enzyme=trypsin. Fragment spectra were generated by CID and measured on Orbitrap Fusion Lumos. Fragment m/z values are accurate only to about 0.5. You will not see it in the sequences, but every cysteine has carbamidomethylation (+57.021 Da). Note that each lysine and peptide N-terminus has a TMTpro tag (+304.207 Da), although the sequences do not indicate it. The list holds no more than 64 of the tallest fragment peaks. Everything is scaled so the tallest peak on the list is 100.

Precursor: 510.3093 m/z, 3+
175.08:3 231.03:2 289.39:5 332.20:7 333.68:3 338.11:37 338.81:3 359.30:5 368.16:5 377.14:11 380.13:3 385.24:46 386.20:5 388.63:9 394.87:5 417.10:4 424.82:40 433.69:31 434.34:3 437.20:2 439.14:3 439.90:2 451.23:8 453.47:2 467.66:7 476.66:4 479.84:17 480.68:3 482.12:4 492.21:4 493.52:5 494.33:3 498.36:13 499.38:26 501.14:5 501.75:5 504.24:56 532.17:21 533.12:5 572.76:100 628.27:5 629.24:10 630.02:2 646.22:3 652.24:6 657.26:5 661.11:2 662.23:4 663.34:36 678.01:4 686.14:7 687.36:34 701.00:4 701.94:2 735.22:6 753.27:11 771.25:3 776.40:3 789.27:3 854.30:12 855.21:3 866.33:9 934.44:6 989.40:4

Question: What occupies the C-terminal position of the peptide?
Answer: Arginine (R).

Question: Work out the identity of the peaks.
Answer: {"y1": 175.08, "y3": 385.24, "y5": 628.27, "y7": 854.30, "b3^2": 338.11, "b7^2": 572.76, "b8^2": 629.24, "b9^2": 678.01, "precursor-18^3": 504.24, "y3 M+1": 386.20, "y7 M+1": 855.21}

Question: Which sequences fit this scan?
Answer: RVDLIQDLPR
Probability correct: 90%

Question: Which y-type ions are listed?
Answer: y1, y3, y5 and y7.

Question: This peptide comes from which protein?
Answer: Titin (TTN, Q8WZ42), residues 18881 to 18890.

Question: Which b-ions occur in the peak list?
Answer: b3, b7, b8 and b9.